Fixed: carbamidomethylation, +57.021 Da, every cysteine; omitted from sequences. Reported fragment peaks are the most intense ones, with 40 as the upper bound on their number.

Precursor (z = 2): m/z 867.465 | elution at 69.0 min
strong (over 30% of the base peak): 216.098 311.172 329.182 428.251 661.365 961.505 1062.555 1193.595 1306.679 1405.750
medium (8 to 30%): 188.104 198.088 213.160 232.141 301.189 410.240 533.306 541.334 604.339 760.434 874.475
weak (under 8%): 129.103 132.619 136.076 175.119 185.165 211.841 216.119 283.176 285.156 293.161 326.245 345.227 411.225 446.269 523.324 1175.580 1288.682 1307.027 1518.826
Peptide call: NTIVIMTSNVGASTIGR (firm, 99%)
Modifications: none
Chemical formula: C72H128N22O25S
Backbone bonds with an ion: 15 of 16
Source protein: Class III stress response-related ATPase, AAA+ superfamily (clpC, Q18CA9)
Location: 656-672
Protein's organism: Clostridioides difficile
Stretches of unproven order: N1-T2
Fragment annotation:
175.12 y1
232.14 y2
345.23 y3
446.27 y4
533.31 y5
604.34 y6
661.37 y7
760.43 y8
874.48 y9
961.51 y10
1062.56 y11
1193.60 y12
1306.68 y13
1405.75 y14
1518.83 y15
216.10 b2
329.18 b3
428.25 b4
541.33 b5
1175.58 y12-H2O
198.09 b2-H2O
311.17 b3-H2O
410.24 b4-H2O
411.23 b4-NH3
523.32 b5-H2O
188.10 a2
301.19 a3
185.17 internal-IV-CO
213.16 internal-IV
326.25 internal-IVI

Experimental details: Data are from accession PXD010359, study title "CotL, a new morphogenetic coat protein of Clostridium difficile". The origin of the sample is Clostridioides difficile 630. Sample conditions: strain: 630; material: spores; extract: total spore proteins, urea 8 M. Enzyme: trypsin. How were the spectra acquired? On Q Exactive HF, using HCD.